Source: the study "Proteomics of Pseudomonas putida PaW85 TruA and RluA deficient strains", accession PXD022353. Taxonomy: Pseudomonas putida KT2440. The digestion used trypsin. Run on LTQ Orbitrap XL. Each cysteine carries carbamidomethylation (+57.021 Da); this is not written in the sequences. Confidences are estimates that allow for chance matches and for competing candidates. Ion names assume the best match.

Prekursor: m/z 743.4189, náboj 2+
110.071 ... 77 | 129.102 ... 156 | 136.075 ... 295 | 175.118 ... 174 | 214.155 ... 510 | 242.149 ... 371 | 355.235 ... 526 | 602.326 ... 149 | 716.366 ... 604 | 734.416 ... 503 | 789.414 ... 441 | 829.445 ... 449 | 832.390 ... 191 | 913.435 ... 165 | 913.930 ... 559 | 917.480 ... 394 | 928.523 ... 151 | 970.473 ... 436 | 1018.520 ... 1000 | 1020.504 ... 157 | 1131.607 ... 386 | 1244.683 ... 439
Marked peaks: 175.118 is y1 | 789.414 is y7 | 917.480 is y8 | 1018.520 is y9 | 1131.607 is y10 | 1244.683 is y11 | 242.149 is b2 | 355.235 is b3 | 214.155 is a2 | 734.416 is p-H2O 2+
Suggested sequence: QLLLTQAQTLSNR - 0.99
Chemical formula: C63H112N20O21
Monoisotopic mass: 1484.8311 Da
Intensity explained: 58%
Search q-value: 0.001
Measured neutral mass: 1484.823 Da
Residues the ladder does not order: Q1-L2, A7-N12